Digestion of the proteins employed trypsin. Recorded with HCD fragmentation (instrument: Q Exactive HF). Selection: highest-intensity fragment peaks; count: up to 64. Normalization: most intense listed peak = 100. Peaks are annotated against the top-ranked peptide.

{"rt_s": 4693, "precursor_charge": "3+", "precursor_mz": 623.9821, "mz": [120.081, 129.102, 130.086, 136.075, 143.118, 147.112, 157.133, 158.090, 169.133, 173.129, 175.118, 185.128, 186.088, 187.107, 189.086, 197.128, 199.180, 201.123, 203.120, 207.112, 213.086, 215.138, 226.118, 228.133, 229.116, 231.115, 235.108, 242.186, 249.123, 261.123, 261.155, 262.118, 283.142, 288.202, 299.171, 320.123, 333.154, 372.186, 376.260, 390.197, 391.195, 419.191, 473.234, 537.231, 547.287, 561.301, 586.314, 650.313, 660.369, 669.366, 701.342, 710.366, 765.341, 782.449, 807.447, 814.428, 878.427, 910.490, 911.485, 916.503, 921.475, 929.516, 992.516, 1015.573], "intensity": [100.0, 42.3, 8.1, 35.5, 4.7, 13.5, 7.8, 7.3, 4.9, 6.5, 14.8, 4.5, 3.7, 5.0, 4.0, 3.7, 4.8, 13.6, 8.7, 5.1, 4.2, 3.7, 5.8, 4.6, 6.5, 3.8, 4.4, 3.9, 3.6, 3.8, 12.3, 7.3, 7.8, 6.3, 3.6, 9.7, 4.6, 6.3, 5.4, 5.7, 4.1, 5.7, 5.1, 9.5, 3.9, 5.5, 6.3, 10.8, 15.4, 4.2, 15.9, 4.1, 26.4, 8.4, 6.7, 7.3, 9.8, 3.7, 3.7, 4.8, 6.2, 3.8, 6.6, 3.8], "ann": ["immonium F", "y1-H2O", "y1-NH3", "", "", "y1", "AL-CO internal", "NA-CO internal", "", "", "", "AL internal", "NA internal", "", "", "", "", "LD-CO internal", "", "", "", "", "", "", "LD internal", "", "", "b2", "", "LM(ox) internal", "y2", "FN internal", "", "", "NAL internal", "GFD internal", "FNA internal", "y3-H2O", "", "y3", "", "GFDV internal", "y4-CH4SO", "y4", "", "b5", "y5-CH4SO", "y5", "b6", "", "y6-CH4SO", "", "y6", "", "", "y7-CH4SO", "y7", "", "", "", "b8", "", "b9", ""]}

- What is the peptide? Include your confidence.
  LKGFDVFNALDLM(ox)ENK (very high, 99%)